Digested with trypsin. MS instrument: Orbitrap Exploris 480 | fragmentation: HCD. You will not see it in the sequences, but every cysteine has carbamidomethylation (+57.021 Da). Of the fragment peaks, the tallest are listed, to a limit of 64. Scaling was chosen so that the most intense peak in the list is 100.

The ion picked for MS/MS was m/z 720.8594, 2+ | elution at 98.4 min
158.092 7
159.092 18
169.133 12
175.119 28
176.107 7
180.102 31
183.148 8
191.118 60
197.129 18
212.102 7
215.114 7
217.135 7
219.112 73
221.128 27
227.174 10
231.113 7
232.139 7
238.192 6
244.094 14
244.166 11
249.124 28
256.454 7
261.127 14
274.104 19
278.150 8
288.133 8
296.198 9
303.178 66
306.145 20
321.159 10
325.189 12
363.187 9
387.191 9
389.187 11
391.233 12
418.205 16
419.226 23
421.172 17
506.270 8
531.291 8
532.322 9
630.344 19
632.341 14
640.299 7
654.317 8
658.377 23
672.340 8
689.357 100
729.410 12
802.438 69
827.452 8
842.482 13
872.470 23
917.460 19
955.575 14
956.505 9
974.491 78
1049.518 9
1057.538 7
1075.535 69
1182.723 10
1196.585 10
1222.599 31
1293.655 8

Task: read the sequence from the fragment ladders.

Precursor m/z 720.8594 at 2+ works out to 1439.704 Da neutral mass.

The y ladder begins at 19.018 (water plus a proton) and is read from the C-terminus:
y1 175.119: +156.101 = R
y2 232.139: +57.020 = G
y3 303.178: +71.039 = A
y4 418.205: +115.027 = D
y5 531.291: +113.086 = L/I
y6 632.341: +101.050 = T
y7 689.357: +57.016 = G
y8 802.438: +113.081 = L/I
y9 917.460: +115.022 = D
y10 974.491: +57.031 = G
y11 1075.535: +101.044 = T
y12 1222.599: +147.064 = F
y13 1293.655: +71.056 = A
Delta mass, final y ion to intact peptide (MH+): 147.06 = F

Calculated mass 1439.704 Da; matched peptide FAFTGDIGTLDAGR. Caveat: nothing in these steps tells L from I.

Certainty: 0.99
Fragment annotation:
175.12  y1
232.14  y2
303.18  y3
418.21  y4
531.29  y5
632.34  y6
689.36  y7
802.44  y8
917.46  y9
974.49  y10
1075.54  y11
1222.60  y12
1293.66  y13
219.11  b2
158.09  y1-17
215.11  y2-17
672.34  y7-17
1057.54  y11-18
191.12  a2
221.13  internal FT-28
231.11  internal FT-18
244.09  internal DAG
249.12  internal FT
274.10  internal TGD
288.13  internal FTG-18
306.15  internal FTG
421.17  internal FTGD